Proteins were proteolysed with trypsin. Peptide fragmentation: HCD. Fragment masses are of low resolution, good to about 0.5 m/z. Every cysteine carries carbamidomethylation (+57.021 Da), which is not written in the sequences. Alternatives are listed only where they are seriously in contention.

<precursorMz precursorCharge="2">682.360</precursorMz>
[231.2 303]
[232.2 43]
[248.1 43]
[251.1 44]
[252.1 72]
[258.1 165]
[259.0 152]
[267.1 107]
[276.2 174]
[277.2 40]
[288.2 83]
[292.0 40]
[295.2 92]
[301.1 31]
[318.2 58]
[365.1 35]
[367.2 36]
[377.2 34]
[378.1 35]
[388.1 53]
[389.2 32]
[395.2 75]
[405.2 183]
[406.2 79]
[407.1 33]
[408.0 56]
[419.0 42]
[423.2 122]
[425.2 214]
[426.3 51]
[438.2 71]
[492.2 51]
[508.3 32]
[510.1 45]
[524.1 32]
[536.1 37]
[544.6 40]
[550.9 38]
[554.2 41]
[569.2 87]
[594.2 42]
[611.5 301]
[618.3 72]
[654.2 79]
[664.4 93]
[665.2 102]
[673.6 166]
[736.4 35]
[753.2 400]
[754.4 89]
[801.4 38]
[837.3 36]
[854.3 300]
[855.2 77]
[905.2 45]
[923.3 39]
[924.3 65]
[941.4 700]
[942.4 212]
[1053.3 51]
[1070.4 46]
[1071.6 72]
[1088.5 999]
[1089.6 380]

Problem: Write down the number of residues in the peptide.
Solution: Residue count: 12.

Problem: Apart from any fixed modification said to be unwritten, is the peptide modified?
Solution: No, none.

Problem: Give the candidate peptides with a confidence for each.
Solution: KFFSTAAGEHLR
ID confidence: 99%

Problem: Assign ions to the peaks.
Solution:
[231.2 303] ?
[232.2 43] ?
[248.1 43] a2
[251.1 44] ?
[252.1 72] ?
[258.1 165] b2-H2O
[259.0 152] ?
[267.1 107] ?
[276.2 174] b2
[277.2 40] ?
[288.2 83] y2
[292.0 40] ?
[295.2 92] ?
[301.1 31] ?
[318.2 58] ?
[365.1 35] ?
[367.2 36] ?
[377.2 34] ?
[378.1 35] ?
[388.1 53] ?
[389.2 32] ?
[395.2 75] a3
[405.2 183] b3-H2O
[406.2 79] ?
[407.1 33] ?
[408.0 56] ?
[419.0 42] ?
[423.2 122] b3
[425.2 214] y3
[426.3 51] y3 M+1
[438.2 71] ?
[492.2 51] b4-H2O
[508.3 32] ?
[510.1 45] b4
[524.1 32] ?
[536.1 37] ?
[544.6 40] ?
[550.9 38] ?
[554.2 41] y4
[569.2 87] ?
[594.2 42] ?
[611.5 301] y5 or b5
[618.3 72] y11++
[654.2 79] ?
[664.4 93] b6-H2O or y6-H2O
[665.2 102] b6-NH3 or y6-NH3
[673.6 166] parent-H2O++
[736.4 35] ?
[753.2 400] y7
[754.4 89] y7 M+1
[801.4 38] ?
[837.3 36] y8-NH3
[854.3 300] y8
[855.2 77] y8 M+1
[905.2 45] ?
[923.3 39] ?
[924.3 65] ?
[941.4 700] y9
[942.4 212] y9 M+1
[1053.3 51] ?
[1070.4 46] y10-H2O
[1071.6 72] y10-NH3
[1088.5 999] y10
[1089.6 380] y10 M+1

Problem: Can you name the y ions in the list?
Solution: y2, y3, y4, y7, y8, y9, y10 and y11.

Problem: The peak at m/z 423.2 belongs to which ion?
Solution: mz=423.2; ion=b3; description=the first 3 residues (KFF), charge 1+

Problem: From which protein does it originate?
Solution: AB hydrolase superfamily protein YdjP (ydjP, O34592), residues 219 to 230.

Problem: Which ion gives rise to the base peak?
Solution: The ion y10 accounts for m/z 1088.5: the last 10 residues (FSTAAGEHLR), charge 1+.